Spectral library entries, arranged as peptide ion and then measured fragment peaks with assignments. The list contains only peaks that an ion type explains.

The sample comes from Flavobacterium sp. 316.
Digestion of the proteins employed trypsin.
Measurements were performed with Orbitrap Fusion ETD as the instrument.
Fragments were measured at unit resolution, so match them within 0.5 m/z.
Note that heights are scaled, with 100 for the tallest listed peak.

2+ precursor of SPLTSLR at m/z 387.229
* 686.5 -> 5 y6
* 599.3 -> 3 b6
* 590.4 -> 25 y5+i
* 589.4 -> 78 y5
* 571.3 -> 13 y5-H2O or a6
* 477.3 -> 24 y4+i
* 476.3 -> 100 y4
* 459.2 -> 7 y4-NH3
* 375.2 -> 20 y3
* 358.3 -> 9 y3-NH3
* 298.1 -> 7 b3
* 288.2 -> 7 y2
* 280.2 -> 8 b3-H2O
* 271.2 -> 10 y2-NH3
* 185.1 -> 43 b2
* 175.1 -> 36 y1
* 157.1 -> 68 a2
Estimated confidence: 99%

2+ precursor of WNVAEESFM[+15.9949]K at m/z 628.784
* 1071.5 -> 6 y9+i
* 1070.5 -> 9 y9
* 1053.6 -> 6 y9-NH3
* 957.5 -> 8 y8+i
* 956.5 -> 15 y8
* 858.3 -> 16 y7+i
* 857.4 -> 27 y7
* 787.3 -> 6 y6+i
* 786.3 -> 13 y6
* 657.3 -> 11 y5
* 529.4 -> 6 y4+i
* 528.3 -> 16 y4
* 441.2 -> 10 y3
* 400.3 -> 11 b3
* 383.2 -> 15 b3-NH3
* 301.2 -> 70 b2
* 294.2 -> 28 y2
* 284.2 -> 100 b2-NH3
* 147.1 -> 27 y1
* 130.2 -> 36 y1-NH3
* 129.1 -> 25 y1-H2O
* 120.3 -> 7 imm F
Estimated confidence: 99%

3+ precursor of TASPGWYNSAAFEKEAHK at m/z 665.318
* 1117.7 -> 8 y10
* 959.5 -> 16 y8
* 889.4 -> 8 y7+i
* 888.5 -> 12 y7
* 741.4 -> 13 y6
* 698.2 -> 19 y12(2+)
* 284.1 -> 16 y2
* 242.2 -> 19 b3-H2O
* 173.1 -> 56 b2
* 159.1 -> 36 imm W
* 155.1 -> 23 b2-H2O
* 147.2 -> 43 y1
* 145.1 -> 56 a2
* 136.2 -> 33 imm Y
* 129.2 -> 100 y1-H2O
* 120.2 -> 21 imm F
Estimated confidence: 99%

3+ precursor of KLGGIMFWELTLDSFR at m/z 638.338
* 1062.6 -> 18 b9
* 980.6 -> 15 y8
* 933.5 -> 15 b8
* 851.5 -> 30 y7
* 834.5 -> 5 y7-NH3
* 747.5 -> 20 b7
* 738.5 -> 65 y6
* 719.5 -> 9 a7
* 601.4 -> 10 b6+i
* 600.3 -> 21 b6
* 582.4 -> 7 b6-H2O
* 524.3 -> 51 y4
* 506.3 -> 14 y4-H2O
* 469.4 -> 13 b5
* 410.3 -> 16 y3+i
* 409.2 -> 67 y3
* 392.2 -> 7 y3-NH3
* 305.2 -> 11 y2-NH3
* 299.2 -> 10 b3
* 242.2 -> 4 b2
* 235.1 -> 9 b5(2+)
* 225.2 -> 12 b2-NH3
* 175.2 -> 31 y1
* 159.1 -> 100 imm W
* 158.2 -> 11 y1-NH3
* 120.2 -> 18 imm F
Estimated confidence: 99%

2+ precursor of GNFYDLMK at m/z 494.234
* 913.5 -> 6 y7-NH3
* 817.4 -> 12 y6+i
* 816.5 -> 31 y6
* 670.3 -> 17 y5+i
* 669.4 -> 50 y5
* 651.5 -> 2 y5-H2O
* 507.4 -> 16 y4+i
* 506.3 -> 87 y4
* 465.3 -> 8 b4-NH3
* 391.3 -> 38 y3
* 319.2 -> 11 b3
* 302.2 -> 13 b3-NH3
* 278.2 -> 71 y2
* 172.0 -> 66 b2
* 155.1 -> 56 b2-NH3
* 147.1 -> 100 y1
* 144.2 -> 11 a2
* 136.1 -> 59 imm Y
* 129.1 -> 39 y1-H2O
* 120.2 -> 53 imm F
Estimated confidence: 99%